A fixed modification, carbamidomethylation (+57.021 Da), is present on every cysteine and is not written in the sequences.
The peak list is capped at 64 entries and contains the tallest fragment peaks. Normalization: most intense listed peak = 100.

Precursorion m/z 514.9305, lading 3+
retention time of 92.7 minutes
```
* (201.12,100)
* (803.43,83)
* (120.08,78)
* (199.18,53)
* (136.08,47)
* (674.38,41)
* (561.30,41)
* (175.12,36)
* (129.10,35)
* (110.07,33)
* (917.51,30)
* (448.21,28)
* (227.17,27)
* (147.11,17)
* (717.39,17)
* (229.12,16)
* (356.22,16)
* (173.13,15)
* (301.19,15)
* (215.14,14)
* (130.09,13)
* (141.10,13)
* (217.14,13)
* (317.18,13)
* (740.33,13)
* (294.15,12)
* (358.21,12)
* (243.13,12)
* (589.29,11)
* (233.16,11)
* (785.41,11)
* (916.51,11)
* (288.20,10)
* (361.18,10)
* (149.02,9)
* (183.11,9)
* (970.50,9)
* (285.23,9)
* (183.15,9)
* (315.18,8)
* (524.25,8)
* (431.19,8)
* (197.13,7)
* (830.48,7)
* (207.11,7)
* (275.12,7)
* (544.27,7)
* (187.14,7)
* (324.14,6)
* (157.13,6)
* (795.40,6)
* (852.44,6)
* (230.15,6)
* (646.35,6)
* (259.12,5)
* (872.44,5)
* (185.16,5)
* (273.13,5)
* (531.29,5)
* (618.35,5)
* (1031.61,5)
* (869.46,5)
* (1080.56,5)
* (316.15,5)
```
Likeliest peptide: FSDLYSLKEEVGR 99%
PTMs: none | Formula: C69H107N17O23 | Error: -1.9 ppm | Explained intensity: 22% | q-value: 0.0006 | Neutral mass: 1541.770 Da | Residues whose order the peaks leave open: F1-L4, E9-G12
Assigned peaks:
120.08  immonium F
136.08  immonium Y
175.12  y1
207.11  a2
316.15  int SDL
589.29  y5
717.39  y6
830.48  y7
917.51  y8
1080.56  y9
Another precursor seems to contribute: LLEILSGER (2+), giving b2 227.17, b3 356.22, y3 361.18, y4 448.21, y5 561.30, y6 674.38, y7 803.43, y8 916.51

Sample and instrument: Sample species: Schistosoma mansoni. Sample conditions: material: male head; time: adult, 45 days after mouse infection; sex: male. Enzyme used for proteolysis: trypsin.